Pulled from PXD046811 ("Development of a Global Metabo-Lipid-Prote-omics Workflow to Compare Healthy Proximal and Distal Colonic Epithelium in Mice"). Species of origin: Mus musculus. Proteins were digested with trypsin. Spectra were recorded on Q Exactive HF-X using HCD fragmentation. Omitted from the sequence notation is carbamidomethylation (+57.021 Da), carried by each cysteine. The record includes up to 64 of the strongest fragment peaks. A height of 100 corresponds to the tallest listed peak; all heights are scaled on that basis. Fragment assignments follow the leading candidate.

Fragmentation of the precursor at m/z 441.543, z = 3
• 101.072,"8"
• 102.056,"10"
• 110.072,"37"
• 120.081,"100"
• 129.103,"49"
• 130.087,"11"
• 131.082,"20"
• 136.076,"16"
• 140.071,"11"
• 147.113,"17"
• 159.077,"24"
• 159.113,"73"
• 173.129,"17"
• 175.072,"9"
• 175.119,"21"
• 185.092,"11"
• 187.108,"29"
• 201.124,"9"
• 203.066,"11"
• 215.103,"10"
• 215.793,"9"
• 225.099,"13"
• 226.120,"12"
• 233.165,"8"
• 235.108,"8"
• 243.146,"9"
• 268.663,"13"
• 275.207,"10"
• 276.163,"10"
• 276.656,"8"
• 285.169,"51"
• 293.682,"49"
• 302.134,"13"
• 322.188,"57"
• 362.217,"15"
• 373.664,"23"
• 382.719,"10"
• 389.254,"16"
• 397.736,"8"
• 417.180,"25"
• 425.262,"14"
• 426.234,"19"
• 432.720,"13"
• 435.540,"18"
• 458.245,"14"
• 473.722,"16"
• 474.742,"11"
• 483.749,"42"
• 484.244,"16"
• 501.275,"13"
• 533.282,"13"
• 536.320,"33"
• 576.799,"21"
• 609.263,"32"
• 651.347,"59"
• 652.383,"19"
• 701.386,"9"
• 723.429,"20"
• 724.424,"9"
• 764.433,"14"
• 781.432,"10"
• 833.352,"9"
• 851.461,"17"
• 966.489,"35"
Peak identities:
  175.119 y1 +R
  322.188 y2 +F
  609.263 y5 +GDD
  373.664 y6++ +H
  833.352 y7 +S
  417.180 y7++
  473.722 y8++ +L
  101.072 a1
  435.540 p-H2O+++
  110.072 immonium H
  120.081 immonium F
Best hit: QTFLSHGDDFR (confidence 99%)
Theoretical neutral mass: 1321.6051 Da
Intensity explained: 26%
Protein match: Protein FAM83H (Fam83h, Q148V8)
Neutral mass: 1321.607 Da